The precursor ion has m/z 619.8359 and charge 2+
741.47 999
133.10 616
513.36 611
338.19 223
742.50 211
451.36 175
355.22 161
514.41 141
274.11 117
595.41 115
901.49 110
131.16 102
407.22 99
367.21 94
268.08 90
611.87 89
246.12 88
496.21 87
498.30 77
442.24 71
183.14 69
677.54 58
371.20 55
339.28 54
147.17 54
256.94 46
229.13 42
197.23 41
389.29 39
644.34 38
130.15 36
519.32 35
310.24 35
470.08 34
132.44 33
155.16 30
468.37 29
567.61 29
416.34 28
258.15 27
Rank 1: (pyro)-QLLC(cam)PMPGLVK (prob. 99%)
Error: +0.8 ppm
Share of listed intensity explained: 60%
Order not fixed by the main ion series: Q1-L3, G8-L9
Assigned peaks: {"y1": 147.17, "y2": 246.12, "y4": 416.34, "y5": 513.36, "y6": 644.34, "y7": 741.47, "y7^2+": 371.20, "y8": 901.49, "y8^2+": 451.36, "b3": 338.19, "b4": 498.30, "b5": 595.41, "y1-NH3": 130.15, "y2-NH3": 229.13, "a2": 197.23, "a3": 310.24, "y5 13C": 514.41, "y7 13C": 742.50}

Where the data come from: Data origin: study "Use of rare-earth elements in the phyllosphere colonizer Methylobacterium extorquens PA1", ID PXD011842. Species sampled: Methylorubrum extorquens PA1. Experimental condition: strain: PA1; material: bacterial cells. Digested with trypsin. How were the spectra acquired? On Orbitrap Fusion, using HCD. Fragment masses are of low resolution, good to about 0.5 m/z.